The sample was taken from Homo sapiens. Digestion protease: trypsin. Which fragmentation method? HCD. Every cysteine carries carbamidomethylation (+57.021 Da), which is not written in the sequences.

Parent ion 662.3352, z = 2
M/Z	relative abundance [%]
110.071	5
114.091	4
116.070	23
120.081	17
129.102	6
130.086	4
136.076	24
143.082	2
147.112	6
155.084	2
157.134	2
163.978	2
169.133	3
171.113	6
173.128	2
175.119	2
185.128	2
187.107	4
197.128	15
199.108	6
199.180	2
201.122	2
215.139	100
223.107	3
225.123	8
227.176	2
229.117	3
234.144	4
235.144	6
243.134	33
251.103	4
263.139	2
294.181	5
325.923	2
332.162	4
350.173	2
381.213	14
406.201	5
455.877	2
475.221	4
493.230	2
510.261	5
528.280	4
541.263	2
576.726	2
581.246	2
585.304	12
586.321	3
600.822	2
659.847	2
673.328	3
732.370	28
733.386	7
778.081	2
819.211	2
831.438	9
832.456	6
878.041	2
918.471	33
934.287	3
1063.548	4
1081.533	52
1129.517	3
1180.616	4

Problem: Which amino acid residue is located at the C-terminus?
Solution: It is lysine (K).

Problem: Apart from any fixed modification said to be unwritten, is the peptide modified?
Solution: Yes, the peptide has acetylation on the N-terminus.

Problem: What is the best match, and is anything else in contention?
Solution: (+42.01)-TVYSVFGFSFK
Assignment confidence: high, 99%
Not ruled out: nothing close

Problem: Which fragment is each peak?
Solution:
| m/z | ion |
|---|---|
| 116.070 | a1+ |
| 120.081 | immonium F |
| 129.102 | y1-H2O+ |
| 130.086 | y1-NH3+ |
| 136.076 | immonium Y |
| 147.112 | y1+ |
| 187.107 | int. SV |
| 215.139 | a2+ |
| 223.107 | int. YS-CO |
| 225.123 | b2-H2O+ |
| 235.144 | int. VY-CO |
| 243.134 | b2+ |
| 251.103 | int. YS |
| 263.139 | int. VY |
| 294.181 | y2+ |
| 332.162 | int. VYS-H2O |
| 350.173 | int. VYS |
| 381.213 | y3+ |
| 406.201 | b3+ |
| 475.221 | b4-H2O+ |
| 493.230 | b4+ |
| 528.280 | y4+ |
| 585.304 | y5+ |
| 732.370 | y6+ |
| 831.438 | y7+ |
| 918.471 | y8+ |
| 1081.533 | y9+ |

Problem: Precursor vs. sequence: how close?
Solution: The theoretical value, m/z 662.3346, yields a relative error of +0.9 ppm.

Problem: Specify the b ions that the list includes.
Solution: b2, b3 and b4.

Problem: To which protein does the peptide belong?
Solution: Threonine--tRNA ligase 1, cytoplasmic (TARS1, P26639), residues 485 to 495.

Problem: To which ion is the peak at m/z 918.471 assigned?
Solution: The annotation at m/z 918.471 is y8+, which stands for the last 8 residues (SVFGFSFK), charge 1+.